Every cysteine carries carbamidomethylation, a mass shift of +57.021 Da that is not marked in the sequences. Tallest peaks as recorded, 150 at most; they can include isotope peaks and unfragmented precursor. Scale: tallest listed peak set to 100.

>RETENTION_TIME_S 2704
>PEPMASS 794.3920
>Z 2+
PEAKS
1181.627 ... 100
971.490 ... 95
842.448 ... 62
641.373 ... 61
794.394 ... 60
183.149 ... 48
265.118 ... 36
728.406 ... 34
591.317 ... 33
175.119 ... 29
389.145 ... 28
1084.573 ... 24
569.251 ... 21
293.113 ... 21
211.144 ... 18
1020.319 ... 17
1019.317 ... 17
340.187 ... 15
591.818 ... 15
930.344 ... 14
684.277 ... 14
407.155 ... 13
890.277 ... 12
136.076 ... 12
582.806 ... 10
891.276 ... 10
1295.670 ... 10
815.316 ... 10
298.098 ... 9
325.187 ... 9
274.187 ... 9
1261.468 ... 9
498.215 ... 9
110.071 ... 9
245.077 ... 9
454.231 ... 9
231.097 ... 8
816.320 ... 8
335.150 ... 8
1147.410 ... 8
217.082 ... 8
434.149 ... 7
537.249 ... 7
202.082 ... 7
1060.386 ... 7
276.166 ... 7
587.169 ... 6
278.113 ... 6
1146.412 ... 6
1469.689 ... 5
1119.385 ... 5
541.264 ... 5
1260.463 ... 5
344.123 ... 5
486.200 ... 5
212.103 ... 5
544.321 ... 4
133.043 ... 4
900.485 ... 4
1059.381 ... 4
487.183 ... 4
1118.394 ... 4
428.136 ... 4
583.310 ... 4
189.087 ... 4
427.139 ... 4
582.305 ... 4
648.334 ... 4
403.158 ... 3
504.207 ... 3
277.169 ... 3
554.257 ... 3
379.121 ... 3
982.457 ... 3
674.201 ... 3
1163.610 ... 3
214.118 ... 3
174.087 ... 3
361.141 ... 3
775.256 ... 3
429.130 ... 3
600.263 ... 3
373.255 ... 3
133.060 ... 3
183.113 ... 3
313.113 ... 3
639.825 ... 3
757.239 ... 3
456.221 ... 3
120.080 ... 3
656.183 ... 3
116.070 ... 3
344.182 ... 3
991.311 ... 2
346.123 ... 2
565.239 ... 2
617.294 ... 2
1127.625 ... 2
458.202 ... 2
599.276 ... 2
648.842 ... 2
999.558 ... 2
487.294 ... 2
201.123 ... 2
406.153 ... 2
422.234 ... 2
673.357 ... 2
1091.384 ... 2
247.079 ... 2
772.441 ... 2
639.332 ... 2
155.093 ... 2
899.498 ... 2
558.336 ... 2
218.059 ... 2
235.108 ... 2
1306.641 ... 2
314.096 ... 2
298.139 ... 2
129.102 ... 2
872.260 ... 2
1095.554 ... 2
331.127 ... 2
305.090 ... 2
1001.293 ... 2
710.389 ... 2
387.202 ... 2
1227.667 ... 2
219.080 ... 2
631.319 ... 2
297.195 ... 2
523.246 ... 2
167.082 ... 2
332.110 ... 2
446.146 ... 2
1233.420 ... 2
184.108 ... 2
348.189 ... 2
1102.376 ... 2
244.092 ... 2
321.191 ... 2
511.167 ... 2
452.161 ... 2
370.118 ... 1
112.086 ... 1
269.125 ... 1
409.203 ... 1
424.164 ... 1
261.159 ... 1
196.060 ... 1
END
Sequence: EYNPIENSPGNVVR
Chance of being right: 99%
PTMs: none
Calculated monoisotopic mass: 1586.7689 Da
Matched intensity: 66%
Cleavages seen: 12 of 13
Species: Homo sapiens
Precursor neutral mass: 1586.769 Da
Stretches of unproven order: E1-Y2
Annotation: 1181.63 y11, 971.49 y9, 842.45 y8, 641.37 y6, 794.39 p++, 183.15 internal-PI-CO, 265.12 a2, 728.41 y7, 591.32 y11++, 175.12 y1, 389.15 b3-H2O, 1084.57 y10, 293.11 b2, 211.14 internal-PI, 340.19 internal-PIE, 591.82 y11++ 13C, 407.16 b3, 136.08 Imm-Y, 582.81 y11-NH3++, 1295.67 y12, 325.19 internal-NPI, 274.19 y2, 454.23 internal-NPIE, 202.08 internal-NS, 278.11 internal-YN, 541.26 internal-PIENS, 486.20 b4-H2O, 212.10 internal-NP, 544.32 y5, 487.18 b4-NH3, 583.31 y11-NH3++ 13C, 648.33 y12++, 504.21 b4, 1163.61 y11-H2O, 214.12 internal-NV, 174.09 internal-NS-CO, 600.26 b5-NH3, 373.26 y3, 313.11 internal-ENS-H2O, 639.83 y12-NH3++, 617.29 b5, 487.29 y4, 639.33 y12-H2O++, 331.13 internal-ENS, 710.39 y7-H2O, 184.11 internal-NP-CO, 244.09 internal-EN, 112.09 Imm-R-NH3, 269.13 internal-PGN
Probable co-eluting peptide: HCECSTDEVNSEDMDAYCR (3+), giving 298.10 b2, 335.15 y2, 427.14 b3, 498.22 y3, 569.25 y4, 587.17 b4, 674.20 b5, 684.28 y5, 815.32 y6, 890.28 b7, 930.34 y7, 1019.32 b8, 1059.38 y8, 1118.39 b9, 1146.41 y9, 1260.46 y10

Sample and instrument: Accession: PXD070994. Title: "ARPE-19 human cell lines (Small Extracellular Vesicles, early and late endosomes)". The analysed material came from Homo sapiens. Recorded for this sample: strain: ARPE-19; material: late endosomes; genotype: wild type. The proteins underwent trypsin digestion. These spectra were measured on Q Exactive HF.